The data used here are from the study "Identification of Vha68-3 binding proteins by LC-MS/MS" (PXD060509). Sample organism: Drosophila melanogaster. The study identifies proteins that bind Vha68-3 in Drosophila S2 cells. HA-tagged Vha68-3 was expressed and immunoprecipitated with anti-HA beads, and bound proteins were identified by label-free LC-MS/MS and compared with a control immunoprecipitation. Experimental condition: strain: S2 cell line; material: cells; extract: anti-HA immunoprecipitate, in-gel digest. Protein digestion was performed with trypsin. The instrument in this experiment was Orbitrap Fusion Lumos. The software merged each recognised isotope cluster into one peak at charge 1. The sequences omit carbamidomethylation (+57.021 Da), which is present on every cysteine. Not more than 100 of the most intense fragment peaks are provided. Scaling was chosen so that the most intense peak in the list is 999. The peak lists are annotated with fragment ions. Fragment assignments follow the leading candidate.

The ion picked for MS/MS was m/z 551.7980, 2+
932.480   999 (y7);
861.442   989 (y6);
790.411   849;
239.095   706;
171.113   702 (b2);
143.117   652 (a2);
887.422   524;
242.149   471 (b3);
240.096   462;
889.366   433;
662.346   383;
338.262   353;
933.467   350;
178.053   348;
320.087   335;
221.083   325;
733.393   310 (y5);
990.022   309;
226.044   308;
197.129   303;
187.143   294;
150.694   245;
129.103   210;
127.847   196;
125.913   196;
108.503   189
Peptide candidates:
1. VAAQNCRKR [0.90]
Modified residues: only the fixed ones; Share of listed intensity explained: 36%; Bond coverage: 3 of 8; Protein: Segmentation protein cap'n'collar (cnc, P20482); Residues: 1207-1215; Protein's organism: Drosophila melanogaster; Neutral mass: 1101.581 Da; Residues the ladder does not order: V1-A2, N5-R9